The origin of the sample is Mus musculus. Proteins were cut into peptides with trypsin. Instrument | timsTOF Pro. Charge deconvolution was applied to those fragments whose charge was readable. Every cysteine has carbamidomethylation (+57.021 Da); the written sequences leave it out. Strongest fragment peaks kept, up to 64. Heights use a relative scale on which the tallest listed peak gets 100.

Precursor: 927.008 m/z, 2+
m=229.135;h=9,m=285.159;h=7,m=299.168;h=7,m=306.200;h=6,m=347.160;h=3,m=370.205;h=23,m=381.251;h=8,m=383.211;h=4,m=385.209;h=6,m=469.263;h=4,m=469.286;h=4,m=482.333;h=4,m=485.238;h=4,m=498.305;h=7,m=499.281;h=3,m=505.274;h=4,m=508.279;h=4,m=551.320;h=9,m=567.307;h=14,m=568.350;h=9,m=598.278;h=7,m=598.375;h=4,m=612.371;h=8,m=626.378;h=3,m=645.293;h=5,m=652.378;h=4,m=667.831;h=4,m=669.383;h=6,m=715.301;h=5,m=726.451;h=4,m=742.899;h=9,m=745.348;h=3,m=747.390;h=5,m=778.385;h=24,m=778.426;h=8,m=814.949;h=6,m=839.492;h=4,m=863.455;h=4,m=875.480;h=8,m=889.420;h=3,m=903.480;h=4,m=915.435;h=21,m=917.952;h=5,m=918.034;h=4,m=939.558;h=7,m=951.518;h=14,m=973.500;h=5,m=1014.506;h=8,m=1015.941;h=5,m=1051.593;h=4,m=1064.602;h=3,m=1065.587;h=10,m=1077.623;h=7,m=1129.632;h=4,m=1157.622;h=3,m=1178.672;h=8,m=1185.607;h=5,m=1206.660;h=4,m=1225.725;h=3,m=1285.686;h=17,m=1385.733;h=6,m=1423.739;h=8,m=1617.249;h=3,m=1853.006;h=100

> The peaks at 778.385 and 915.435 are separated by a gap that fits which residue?
The two peaks differ by 137.050; this matches histidine (H), residue mass 137.059.

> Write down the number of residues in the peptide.
Residue count: 17.

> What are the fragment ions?
505.274 → y4
778.385 → y6
915.435 → y7
1014.506 → y8
1285.686 → y11
299.168 → b3
370.205 → b4
568.350 → b6
669.383 → b7
839.492 → b9
551.320 → b6-NH3

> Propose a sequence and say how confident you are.
NLAAVVTGLVHSWAWTK
P(correct): 99%
Other contenders: none